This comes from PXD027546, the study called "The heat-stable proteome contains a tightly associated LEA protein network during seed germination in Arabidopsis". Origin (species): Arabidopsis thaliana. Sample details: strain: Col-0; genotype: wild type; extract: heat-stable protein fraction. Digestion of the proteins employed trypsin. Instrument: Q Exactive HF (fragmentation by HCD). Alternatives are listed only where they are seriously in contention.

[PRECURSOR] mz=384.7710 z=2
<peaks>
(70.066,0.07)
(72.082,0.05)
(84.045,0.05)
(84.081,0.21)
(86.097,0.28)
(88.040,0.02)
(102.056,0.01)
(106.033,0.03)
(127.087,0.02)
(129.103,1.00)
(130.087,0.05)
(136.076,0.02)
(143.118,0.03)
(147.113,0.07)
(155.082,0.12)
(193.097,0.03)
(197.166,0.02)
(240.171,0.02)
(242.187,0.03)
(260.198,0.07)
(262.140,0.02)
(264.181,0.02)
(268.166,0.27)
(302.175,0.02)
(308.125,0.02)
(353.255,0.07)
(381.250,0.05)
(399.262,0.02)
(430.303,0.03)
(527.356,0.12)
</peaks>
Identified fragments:
  70.066 immonium P
  84.081 immonium K-NH3
  86.097 immonium L/I
  129.103 y1-H2O
  130.087 y1-NH3
  147.113 y1
  242.187 b2
  260.198 y2
  264.181 y5(2+)
  268.166 int(PGL)
  381.250 int(PGLL)
  430.303 y4
  527.356 y5
First choice: IKPGLLK
P(correct): 0.95
Close rivals: none
Modified residues: none | Chemical formula: C37H69N9O8 | Theoretical neutral mass: 767.5269 Da | Mass error: +0.7 ppm | Bond coverage: 4 of 6 | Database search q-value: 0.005 | Stretches of unproven order: I1-K2, G4-L5